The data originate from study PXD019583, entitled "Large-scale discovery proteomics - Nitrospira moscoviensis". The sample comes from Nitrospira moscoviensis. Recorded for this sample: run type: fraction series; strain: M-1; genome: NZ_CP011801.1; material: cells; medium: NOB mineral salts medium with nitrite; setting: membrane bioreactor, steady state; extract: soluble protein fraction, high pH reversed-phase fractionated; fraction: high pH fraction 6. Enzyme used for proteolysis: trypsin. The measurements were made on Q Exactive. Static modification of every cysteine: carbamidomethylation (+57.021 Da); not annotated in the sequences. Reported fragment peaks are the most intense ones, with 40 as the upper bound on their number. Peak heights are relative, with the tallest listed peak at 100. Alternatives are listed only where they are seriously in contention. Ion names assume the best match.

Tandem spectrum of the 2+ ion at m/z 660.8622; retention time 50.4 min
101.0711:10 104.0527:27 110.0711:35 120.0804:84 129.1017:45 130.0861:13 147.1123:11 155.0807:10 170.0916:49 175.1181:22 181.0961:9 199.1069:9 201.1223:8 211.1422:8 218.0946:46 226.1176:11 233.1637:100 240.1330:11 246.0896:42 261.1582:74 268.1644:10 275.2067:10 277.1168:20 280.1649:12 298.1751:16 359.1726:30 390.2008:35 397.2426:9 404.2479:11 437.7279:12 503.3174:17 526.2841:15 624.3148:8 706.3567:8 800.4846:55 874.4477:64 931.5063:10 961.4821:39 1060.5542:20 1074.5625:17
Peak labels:
m/z 147.11: y1
m/z 275.21: y2
m/z 404.25: y3
m/z 503.32: y4
m/z 800.48: y7
m/z 261.16: b2
m/z 390.20: b3
m/z 129.10: y1-H2O
m/z 130.09: y1-NH3
m/z 233.16: a2
m/z 181.10: int PT-H2O
m/z 199.11: int PT
m/z 201.12: int TV
m/z 277.12: int FE
m/z 280.16: int PTV-H2O
m/z 298.18: int PTV
m/z 397.24: int PTVV
m/z 526.28: int PTVVE
m/z 104.05: imm(M)
m/z 120.08: imm(F)
Suggested sequence: LFEMPTVVEKK (prob. 99%)
Modified residues: none
Formula: C61H101N13O17S
Precursor error: -4.6 ppm
Matched intensity: 56%
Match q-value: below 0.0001
Source protein: Uncharacterized protein (NITMOv2_3628, A0A0K2GGD6)
Position in protein: 273-283
Organism: Nitrospira moscoviensis
Precursor neutral mass: 1319.710 Da